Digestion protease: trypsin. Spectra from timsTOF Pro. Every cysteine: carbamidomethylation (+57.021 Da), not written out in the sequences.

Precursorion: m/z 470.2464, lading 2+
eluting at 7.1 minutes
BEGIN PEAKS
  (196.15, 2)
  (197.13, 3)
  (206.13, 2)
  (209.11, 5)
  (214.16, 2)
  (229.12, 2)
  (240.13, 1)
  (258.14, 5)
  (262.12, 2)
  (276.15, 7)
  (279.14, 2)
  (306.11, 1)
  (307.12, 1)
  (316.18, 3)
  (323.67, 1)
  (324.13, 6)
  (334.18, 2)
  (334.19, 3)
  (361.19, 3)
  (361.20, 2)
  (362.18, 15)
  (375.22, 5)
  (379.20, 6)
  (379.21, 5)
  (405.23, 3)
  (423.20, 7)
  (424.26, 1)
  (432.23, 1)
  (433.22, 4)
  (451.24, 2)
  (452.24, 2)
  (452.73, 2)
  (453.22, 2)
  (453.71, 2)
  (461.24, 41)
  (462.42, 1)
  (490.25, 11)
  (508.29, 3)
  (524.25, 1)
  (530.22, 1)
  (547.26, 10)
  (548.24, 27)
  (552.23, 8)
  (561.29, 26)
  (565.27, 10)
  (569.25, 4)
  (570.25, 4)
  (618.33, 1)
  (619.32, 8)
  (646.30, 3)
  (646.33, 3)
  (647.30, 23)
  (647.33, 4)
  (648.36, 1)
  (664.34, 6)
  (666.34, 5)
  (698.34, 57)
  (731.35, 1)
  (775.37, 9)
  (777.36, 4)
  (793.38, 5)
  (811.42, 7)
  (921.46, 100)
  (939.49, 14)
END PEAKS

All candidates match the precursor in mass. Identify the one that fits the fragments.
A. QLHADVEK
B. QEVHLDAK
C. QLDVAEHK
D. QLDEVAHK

Result: A, QLHADVEK. b and y ion matches: 10 for A, 2 for B, 3 for C and 3 for D.

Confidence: firm, 99%
Identified fragments: 276.15 y2+, 375.22 y3+, 490.25 y4+, 561.29 y5+, 698.34 y6+, 811.42 y7+, 379.21 b3+, 565.27 b5+, 664.34 b6+, 793.38 b7+, 258.14 y2-H2O+, 361.19 b3-H2O+, 362.18 b3-NH3+, 432.23 b4-H2O+, 433.22 b4-NH3+, 547.26 b5-H2O+, 548.24 b5-NH3+, 646.33 b6-H2O+, 647.30 b6-NH3+, 323.67 b6-H2O++, 775.37 b7-H2O+, 461.24 parent-H2O++, 939.49 parent+, 229.12 int(VE), 324.13 int(HAD), 423.20 int(HADV)